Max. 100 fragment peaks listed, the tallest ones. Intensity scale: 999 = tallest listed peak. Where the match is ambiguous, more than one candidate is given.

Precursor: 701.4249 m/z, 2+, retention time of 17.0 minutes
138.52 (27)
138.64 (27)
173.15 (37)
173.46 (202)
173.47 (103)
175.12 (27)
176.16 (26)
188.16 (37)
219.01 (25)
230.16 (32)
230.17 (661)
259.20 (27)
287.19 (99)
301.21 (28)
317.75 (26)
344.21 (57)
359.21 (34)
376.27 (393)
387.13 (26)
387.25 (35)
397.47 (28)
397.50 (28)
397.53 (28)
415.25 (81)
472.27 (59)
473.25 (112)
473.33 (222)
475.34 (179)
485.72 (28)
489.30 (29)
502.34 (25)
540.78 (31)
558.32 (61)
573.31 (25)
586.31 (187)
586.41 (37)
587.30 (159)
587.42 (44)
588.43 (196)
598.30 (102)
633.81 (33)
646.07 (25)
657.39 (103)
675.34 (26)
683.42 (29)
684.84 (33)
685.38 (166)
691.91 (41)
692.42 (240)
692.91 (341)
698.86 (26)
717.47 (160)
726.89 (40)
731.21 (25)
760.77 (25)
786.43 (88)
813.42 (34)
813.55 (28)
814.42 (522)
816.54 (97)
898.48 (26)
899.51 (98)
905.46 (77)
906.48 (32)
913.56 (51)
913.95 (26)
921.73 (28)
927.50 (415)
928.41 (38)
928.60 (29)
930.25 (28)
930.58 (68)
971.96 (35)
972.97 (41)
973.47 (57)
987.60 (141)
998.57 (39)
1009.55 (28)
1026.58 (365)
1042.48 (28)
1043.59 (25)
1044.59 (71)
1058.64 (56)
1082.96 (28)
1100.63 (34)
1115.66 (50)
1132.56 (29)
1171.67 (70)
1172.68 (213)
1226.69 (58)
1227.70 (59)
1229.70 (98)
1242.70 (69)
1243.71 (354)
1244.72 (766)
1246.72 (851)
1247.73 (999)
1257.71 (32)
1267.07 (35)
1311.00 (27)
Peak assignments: 376.27: y1; 475.34: y2; 588.43: y3; 717.47: y4; 816.54: y5; 930.58: y6; 987.60: y7; 1058.64: y8; 1115.66: y9; 287.19: b1; 344.21: b2; 415.25: b3; 472.27: b4; 586.31: b5; 685.38: b6; 814.42: b7; 927.50: b8; 1026.58: b9; 913.56: y6-NH3; 1009.55: b9-NH3; 259.20: a1; 387.25: a3; 558.32: a5; 657.39: a6; 786.43: a7; 899.51: a8; 692.42: precursor-H2O^2; 692.91: precursor-NH3^2; 230.17: tag ion
Suggested sequence: (tmt)-GGAGNVELVK(tmt) 99%
Modifications: a TMT 6/10/11-plex tag on the N-terminus and a TMT 6/10/11-plex tag on K10 | Error: -2.9 ppm | Bonds covered: 9 of 9 | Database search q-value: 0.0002 | Organism: Chaetomium thermophilum | Measured neutral mass: 1400.835 Da | Residues whose order the peaks leave open: none

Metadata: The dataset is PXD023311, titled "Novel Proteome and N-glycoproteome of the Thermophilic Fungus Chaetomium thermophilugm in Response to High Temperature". organism=Thermochaetoides thermophila. Recorded for this sample: strain: CGMCC 3.17990; material: mycelium; medium: CCM medium; time: 3 days growth; temperature: 30, 50 and 55 °C mixed in one TMT set; fraction: 3. Enzyme: trypsin. Which instrument and fragmentation? Q Exactive Plus and HCD.